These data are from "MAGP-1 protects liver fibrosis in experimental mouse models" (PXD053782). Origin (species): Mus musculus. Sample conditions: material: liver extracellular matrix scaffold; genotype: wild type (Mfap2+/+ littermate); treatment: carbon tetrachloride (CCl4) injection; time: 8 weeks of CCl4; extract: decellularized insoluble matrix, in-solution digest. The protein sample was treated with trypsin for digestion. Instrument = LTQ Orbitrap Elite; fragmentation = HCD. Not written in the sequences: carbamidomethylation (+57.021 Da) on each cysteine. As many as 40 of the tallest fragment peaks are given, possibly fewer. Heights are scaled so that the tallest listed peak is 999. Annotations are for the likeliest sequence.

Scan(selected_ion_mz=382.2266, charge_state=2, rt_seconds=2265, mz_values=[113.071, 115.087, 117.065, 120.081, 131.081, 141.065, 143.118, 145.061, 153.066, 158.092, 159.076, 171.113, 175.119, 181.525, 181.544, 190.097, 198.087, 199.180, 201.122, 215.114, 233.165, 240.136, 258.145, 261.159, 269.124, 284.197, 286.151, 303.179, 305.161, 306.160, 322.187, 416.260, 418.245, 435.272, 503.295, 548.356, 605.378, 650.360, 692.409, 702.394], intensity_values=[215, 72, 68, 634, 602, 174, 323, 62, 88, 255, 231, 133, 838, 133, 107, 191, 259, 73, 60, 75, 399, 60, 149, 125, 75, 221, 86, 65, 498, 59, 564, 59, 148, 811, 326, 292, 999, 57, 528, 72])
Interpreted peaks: 175.119: y1 | 322.187: y2 | 435.272: y3 | 548.356: y4 | 605.378: y5 | 692.409: y6 | 159.076: b2 | 158.092: y1-NH3 | 305.161: y2-NH3 | 418.245: y3-NH3 | 141.065: b2-H2O | 198.087: b3-H2O | 131.081: a2 | 117.065: internal-SG-CO | 143.118: internal-GL-CO | 145.061: internal-SG | 171.113: internal-GL | 233.165: internal-LF-CO | 240.136: internal-SGL-H2O | 258.145: internal-SGL | 261.159: internal-LF | 284.197: internal-GLL | 120.081: imm(F)
Sequence: ASGLLFR, near certain
PTMs: none
Chemical formula: C35H58N10O9
Calculated mass: 762.4388 Da
Mass error: -0.2 ppm
Share of listed intensity explained: 82%
Organism: Mus musculus
Measured neutral mass: 762.439 Da